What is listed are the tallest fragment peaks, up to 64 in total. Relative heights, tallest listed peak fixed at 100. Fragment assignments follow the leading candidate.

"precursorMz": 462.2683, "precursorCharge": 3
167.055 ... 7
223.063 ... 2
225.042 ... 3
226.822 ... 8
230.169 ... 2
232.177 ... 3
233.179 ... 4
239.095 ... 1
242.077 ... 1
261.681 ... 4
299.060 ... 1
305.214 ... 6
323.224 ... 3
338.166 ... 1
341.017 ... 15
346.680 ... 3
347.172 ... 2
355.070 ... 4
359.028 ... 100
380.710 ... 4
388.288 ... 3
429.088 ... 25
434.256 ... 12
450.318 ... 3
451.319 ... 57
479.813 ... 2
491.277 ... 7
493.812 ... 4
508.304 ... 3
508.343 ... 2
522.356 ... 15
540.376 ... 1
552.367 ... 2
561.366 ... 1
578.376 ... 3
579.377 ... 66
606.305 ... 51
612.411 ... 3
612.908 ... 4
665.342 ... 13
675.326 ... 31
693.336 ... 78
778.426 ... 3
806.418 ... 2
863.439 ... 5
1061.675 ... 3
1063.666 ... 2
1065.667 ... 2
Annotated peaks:
mz,ion
451.319,y1 +K[TMTpro]
522.356,y2 +A
261.681,y2^2
579.377,y3 +G
434.256,b1 +[TMTpro]-E
491.277,b2 +G
606.305,b3 +D
693.336,b4 +S
806.418,b5 +I
863.439,b6 +G
561.366,y3-H2O
675.326,b4-H2O
665.342,a4
778.426,a5
305.214,intact tag
Interpretation: [TMTpro]-EGDSIGAK[TMTpro] (secure, 99%)
Error: -1.7 ppm
Backbone bonds with an ion: 7 of 7
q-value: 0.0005
Precursor neutral mass: 1383.783 Da

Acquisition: The protease here was trypsin. The instrument was Orbitrap Fusion Lumos.